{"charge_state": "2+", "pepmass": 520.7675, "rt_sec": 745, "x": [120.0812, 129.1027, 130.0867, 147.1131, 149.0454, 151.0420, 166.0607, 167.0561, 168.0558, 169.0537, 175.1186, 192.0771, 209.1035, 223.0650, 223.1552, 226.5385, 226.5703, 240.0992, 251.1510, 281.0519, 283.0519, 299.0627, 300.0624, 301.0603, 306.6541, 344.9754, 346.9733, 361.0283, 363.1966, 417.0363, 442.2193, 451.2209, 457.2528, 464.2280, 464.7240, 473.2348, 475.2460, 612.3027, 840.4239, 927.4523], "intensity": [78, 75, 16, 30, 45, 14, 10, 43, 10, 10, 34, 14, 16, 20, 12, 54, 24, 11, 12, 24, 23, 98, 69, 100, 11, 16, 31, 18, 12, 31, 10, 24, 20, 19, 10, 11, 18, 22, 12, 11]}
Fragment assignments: 175.1186 = y1 +R | 475.2460 = y3 +YH | 612.3027 = y4 +H | 306.6541 = y4^2 | 363.1966 = y5^2 +I | 840.4239 = y6 +D | 927.4523 = y7 +S | 464.2280 = y7^2
Plausible peptides:
- LSDIHYHR | 90%
Chemical formula: C46H69N15O13
Monoisotopic mass: 1039.5199 Da
Share of listed intensity explained: 12%
Bond coverage: 6 of 7
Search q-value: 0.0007
From protein: Beta-mannosidase B (FOMPIDRAFT_49536, S8EJV5)
Protein positions: 491-498
Observed mass: 1039.520 Da

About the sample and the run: This one is from Fomitopsis pinicola. enzyme=trypsin. Tandem mass spectra were obtained on Orbitrap Exploris 480.